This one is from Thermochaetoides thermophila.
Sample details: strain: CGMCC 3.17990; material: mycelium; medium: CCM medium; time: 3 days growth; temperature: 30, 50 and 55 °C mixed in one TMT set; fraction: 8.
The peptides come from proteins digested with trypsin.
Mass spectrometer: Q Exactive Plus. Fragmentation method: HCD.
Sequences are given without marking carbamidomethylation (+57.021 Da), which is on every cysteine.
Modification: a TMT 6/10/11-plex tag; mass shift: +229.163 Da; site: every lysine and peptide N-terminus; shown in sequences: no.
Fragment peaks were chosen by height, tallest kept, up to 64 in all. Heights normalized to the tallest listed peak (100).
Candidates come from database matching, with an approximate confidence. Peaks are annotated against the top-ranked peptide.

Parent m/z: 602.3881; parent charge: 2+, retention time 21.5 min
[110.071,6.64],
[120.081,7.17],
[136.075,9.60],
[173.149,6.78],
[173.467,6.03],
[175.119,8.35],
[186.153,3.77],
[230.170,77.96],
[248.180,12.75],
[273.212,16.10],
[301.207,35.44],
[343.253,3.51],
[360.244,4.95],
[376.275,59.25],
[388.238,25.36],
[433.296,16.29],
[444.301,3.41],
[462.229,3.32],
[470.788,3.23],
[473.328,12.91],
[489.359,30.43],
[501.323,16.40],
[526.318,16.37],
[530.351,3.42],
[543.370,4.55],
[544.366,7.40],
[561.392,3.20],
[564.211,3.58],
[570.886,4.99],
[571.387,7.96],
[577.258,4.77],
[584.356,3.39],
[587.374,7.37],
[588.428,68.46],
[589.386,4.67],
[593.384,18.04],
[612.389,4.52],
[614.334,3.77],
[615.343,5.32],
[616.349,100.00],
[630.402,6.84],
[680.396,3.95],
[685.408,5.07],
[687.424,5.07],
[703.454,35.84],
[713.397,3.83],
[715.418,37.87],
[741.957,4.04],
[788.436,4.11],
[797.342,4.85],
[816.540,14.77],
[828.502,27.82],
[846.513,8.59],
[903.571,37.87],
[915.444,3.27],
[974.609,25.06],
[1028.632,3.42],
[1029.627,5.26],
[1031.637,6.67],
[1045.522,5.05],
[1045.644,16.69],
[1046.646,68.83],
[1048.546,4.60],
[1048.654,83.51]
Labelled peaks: y1 +K at 376.275, y2 +L at 489.359, y3 +V at 588.428, y4 +D at 703.454, y5 +I at 816.540, y6 +S at 903.571, b1 +A at 301.207, b2 +S at 388.238, b3 +I at 501.323, b4 +D at 616.349, b5 +V at 715.418, b6 +L at 828.502, a1 at 273.212, a2 at 360.244, a3 at 473.328, a5 at 687.424, parent-18^2 at 593.384, whole tag at 230.170
Hits:
  ASIDVLK (99%)
Elemental formula: C49[13C]8H100N10[15N]2O15
Theoretical neutral mass: 1202.7640 Da
Intensity explained: 59%
Bonds covered: 6 of 6
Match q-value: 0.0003
Protein: Eukaryotic translation initiation factor 5B (CTHT_0029840, G0S8G9)
Protein positions: 1085-1091
Precursor neutral mass: 1202.762 Da
Residues whose order the peaks leave open: none